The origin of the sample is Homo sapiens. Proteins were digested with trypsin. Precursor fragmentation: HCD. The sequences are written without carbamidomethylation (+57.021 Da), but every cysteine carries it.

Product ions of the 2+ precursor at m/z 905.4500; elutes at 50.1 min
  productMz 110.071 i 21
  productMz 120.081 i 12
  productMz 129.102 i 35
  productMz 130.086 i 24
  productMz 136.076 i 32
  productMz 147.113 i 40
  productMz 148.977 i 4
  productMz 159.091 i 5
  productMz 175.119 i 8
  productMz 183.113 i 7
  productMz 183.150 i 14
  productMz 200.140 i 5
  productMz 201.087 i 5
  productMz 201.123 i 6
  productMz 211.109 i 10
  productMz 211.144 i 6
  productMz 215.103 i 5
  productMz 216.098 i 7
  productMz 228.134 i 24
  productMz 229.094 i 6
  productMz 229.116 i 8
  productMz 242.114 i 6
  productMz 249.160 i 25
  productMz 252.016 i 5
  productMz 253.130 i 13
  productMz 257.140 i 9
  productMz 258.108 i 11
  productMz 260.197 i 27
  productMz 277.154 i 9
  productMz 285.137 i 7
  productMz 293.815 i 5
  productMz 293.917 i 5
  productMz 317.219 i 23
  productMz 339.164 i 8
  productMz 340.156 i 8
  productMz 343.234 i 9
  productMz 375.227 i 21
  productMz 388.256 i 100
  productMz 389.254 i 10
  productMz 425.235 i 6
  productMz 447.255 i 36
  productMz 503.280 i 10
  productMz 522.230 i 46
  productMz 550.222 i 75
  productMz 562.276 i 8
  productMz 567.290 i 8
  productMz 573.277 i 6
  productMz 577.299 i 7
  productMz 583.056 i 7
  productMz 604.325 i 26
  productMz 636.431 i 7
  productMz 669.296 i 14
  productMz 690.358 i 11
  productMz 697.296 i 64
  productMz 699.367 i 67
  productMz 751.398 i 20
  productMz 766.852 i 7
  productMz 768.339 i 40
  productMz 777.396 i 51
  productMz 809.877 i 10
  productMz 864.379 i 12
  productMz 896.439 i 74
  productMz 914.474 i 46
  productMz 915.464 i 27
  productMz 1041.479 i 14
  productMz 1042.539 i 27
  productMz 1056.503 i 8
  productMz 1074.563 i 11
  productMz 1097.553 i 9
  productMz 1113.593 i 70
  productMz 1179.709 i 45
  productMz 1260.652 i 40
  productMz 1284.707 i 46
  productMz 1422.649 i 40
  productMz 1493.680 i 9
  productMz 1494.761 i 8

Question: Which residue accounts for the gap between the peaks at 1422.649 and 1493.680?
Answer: The gap comes to 71.031. The residue that fits is alanine (A), residue mass 71.037.

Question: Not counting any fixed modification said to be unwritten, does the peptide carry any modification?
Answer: Yes, it carries cyclisation to pyroglutamate on the N-terminus.

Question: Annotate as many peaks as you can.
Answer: 147.113: y1 | 260.197: y2 | 317.219: y3 | 388.256: y4 | 503.280: y5 | 604.325: y6 | 751.398: y7 | 914.474: y8 | 1042.539: y9 | 1113.593: y10 | 1260.652: y11 | 699.367: y12^2 | 550.222: b5 | 697.296: b6 | 768.339: b7 | 896.439: b8 | 1422.649: b12 | 1493.680: b13 | 129.102: y1-H2O | 130.086: y1-NH3 | 690.358: y12-H2O^2 | 1494.761: y13-H2O | 1041.479: b9-H2O | 766.852: b14-H2O^2 | 522.230: a5 | 669.296: a6 | 200.140: internal AK | 215.103: internal VD | 257.140: internal HF-CO | 285.137: internal HF | 110.071: immonium H | 120.081: immonium F | 136.076: immonium Y

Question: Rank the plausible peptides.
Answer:
  [Gln->pyro-Glu]-QSVDHFAKYFTDAGLK [99%]

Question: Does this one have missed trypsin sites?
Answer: The chain stayed uncut after K8, which makes 1.